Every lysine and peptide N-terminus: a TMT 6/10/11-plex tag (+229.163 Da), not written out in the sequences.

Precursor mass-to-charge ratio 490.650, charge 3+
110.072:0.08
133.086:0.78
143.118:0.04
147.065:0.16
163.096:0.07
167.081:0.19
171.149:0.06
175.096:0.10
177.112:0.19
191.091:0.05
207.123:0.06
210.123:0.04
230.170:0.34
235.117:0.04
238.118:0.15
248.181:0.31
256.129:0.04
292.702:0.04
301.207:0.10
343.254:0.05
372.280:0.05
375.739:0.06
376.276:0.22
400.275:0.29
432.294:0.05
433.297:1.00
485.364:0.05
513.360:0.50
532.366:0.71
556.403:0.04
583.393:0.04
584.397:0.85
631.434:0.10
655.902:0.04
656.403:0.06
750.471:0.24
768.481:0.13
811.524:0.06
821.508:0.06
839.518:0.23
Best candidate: AVIAPSAVVGK - 0.99
Molecular formula: C62[13C]8H122N14[15N]2O17
Explained intensity: 67%
Cleavages seen: 9 of 10
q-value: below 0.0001
Taxon: Equus caballus
Residues the ladder does not order: P5-S6
Fragment matches: 230.170 = cleaved tag | 238.118 = int APS-H2O | 256.129 = int APS | 301.207 = b1 | 372.280 = a2 | 376.276 = y1 | 400.275 = b2 | 433.297 = y2 | 485.364 = a3 | 513.360 = b3 | 532.366 = y3 | 556.403 = a4 | 584.397 = b4 | 631.434 = y4 | 750.471 = b6-H2O | 768.481 = b6 | 811.524 = a7 | 821.508 = b7-H2O | 839.518 = b7

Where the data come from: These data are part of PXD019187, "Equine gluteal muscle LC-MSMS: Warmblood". Taxon: Equus caballus. The study asks which molecular changes drive myofibrillar myopathy (MFM) in Warmblood horses. Gluteus medius biopsies from 5 MFM and 4 control Warmblood horses were profiled by TMT10 quantitative proteomics alongside a separate mRNA-seq dataset. Sample details: strain: Warmblood; material: gluteus medius muscle; mixed groups: myofibrillar myopathy and control horses in one TMT10 set; extract: RIPA buffer protein extract, tryptic peptides. Digestion of the proteins employed trypsin. The experiment used Q Exactive HF as its mass spectrometer.